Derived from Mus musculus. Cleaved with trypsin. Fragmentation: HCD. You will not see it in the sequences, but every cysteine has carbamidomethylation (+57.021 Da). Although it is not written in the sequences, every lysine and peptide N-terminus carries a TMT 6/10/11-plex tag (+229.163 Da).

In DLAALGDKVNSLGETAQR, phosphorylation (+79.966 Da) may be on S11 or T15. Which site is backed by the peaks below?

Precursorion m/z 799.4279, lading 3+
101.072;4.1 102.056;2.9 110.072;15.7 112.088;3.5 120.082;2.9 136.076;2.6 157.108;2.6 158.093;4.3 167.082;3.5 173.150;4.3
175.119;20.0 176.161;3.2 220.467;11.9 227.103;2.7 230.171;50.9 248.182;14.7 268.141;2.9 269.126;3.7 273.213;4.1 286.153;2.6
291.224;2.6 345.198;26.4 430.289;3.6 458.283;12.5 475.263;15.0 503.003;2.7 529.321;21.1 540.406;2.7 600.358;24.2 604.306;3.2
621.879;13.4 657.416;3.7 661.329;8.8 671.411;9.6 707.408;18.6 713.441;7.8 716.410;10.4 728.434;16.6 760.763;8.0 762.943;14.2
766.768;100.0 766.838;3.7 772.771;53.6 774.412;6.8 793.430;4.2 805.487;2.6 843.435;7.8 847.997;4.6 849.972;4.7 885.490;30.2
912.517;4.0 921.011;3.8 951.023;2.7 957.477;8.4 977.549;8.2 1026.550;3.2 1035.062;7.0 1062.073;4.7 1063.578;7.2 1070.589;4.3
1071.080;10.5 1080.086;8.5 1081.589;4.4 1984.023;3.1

The site turns out to be S11: DLAALGDKVNS[+79.9663]LGETAQR. Ion(s) y4 at 475.263, y6 at 661.329 and y7 at 774.412: match for S11, no match for T15.

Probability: 0.99
Ions assigned: p-H3PO4+++ = 766.768 | cleaved tag = 230.171 | b7 = 885.490 | b1 = 345.198 | b4 = 600.358 | b3 = 529.321 | y1 = 175.119 | y11-H3PO4++ = 707.408 | b10++ = 728.434 | y4 = 475.263 | b11-H3PO4++ = 762.943 | b8++ = 621.879 | b2 = 458.283 | b9++ = 671.411 | y6 = 661.329 | y9-H3PO4 = 957.477 | y17-H3PO4++ = 977.549 | y8-H3PO4 = 843.435 | b5 = 713.441 | y7 = 774.412 | y14-H3PO4++ = 849.972 | b13-H3PO4++ = 847.997 | y1-NH3 = 158.093 | p-H2O+++ = 793.430 | imm Q = 101.072 | b14-H3PO4++ = 912.517 | y16-H3PO4++ = 921.011 | a2 = 430.289 | imm R-NH3 = 112.088 | y17++ = 1026.550 | y5 = 604.306 | imm E = 102.056 | y2-NH3 = 286.153 | y1-H2O = 157.108